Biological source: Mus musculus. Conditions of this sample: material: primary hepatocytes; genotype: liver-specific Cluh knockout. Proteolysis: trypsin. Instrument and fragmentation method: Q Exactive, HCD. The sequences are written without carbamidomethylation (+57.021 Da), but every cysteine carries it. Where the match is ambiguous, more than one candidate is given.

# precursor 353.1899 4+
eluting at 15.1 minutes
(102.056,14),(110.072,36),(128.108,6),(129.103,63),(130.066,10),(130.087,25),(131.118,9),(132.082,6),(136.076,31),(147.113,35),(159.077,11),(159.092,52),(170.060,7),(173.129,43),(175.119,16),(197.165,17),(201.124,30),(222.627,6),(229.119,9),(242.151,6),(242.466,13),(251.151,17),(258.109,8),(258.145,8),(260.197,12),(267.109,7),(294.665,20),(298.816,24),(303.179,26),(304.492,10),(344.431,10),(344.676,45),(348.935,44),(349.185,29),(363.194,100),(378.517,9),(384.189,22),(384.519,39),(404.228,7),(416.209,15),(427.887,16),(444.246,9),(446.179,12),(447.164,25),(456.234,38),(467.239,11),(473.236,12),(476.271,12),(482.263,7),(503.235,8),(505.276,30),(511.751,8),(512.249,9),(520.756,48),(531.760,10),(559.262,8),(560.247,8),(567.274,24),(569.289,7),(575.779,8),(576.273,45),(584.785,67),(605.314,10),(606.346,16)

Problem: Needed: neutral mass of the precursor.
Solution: The value is 1408.730 Da, the product of (m/z − 1.00728) and 4.

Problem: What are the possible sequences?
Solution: KIQEWHREQR (99%)

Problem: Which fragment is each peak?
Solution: 175.119: y1; 303.179: y2; 294.665: y4++; 363.194: y5++; 242.466: y5+++; 456.234: y6++; 304.492: y6+++; 520.756: y7++; 584.785: y8++; 427.887: y9+++; 511.751: y7-H2O++; 575.779: y8-H2O++; 576.273: y8-NH3++; 482.263: b4-NH3; 348.935: prec-NH3++++; 242.151: internal-IQ; 258.109: internal-QE; 102.056: Imm-E; 110.072: Imm-H; 159.092: Imm-W; 349.185: prec-NH3++++ isotope; 512.249: y7-H2O++ isotope

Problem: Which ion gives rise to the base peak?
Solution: Identity of m/z 363.194: y5++ - the last 5 residues (HREQR), charge 2+.

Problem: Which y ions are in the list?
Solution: y1, y2, y4, y5, y6, y7, y8 and y9.

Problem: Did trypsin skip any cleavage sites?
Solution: 2 (after K1 and R7).

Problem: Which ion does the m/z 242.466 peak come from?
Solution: m/z: 242.466 | Ion: y5+++ | Description: the last 5 residues (HREQR), charge 3+